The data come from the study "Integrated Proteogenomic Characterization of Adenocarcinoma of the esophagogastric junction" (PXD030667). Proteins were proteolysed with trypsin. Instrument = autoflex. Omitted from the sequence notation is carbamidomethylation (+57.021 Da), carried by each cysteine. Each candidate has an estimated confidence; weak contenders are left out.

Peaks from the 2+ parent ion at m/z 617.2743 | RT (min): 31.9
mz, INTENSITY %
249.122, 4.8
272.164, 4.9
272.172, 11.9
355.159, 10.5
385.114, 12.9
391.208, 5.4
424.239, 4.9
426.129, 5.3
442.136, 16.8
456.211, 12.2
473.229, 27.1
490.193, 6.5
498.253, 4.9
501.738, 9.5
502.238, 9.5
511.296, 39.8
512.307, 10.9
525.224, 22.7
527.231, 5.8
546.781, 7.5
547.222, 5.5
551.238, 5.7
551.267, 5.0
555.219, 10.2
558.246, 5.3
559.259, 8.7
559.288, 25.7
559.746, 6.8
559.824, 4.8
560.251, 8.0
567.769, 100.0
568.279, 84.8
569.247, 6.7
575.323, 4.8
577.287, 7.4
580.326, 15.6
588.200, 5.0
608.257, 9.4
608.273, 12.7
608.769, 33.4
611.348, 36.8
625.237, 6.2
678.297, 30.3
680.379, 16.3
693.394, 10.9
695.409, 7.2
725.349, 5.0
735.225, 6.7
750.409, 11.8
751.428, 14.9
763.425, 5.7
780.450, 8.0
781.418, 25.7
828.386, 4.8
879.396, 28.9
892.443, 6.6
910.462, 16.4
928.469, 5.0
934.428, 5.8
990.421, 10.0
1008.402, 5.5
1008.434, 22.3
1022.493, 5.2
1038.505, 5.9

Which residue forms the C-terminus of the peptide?
Arginine (R).

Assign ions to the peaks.
y2 at 272.172; b3 at 355.159; y7-H3PO4^2+ at 391.208; b4 at 456.211; b5-H3PO4 at 525.224; y9-H2O^2+ at 559.746; y9-H2O^2+ isotope at 560.251; precursor-H2O^2+ at 608.273; precursor-NH3^2+ at 608.769; y5 at 611.348; y6-H3PO4 at 680.379; y7-H3PO4 at 781.418; y7 at 879.396; y8-H3PO4 at 910.462; y8-H2O at 990.421; y8 at 1008.434; y9-H3PO4 at 1038.505

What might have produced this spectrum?
PQETS[+79.9663]PELPR (0.99)

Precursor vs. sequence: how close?
Using the theoretical m/z of 617.2792, one obtains an error of -7.9 ppm.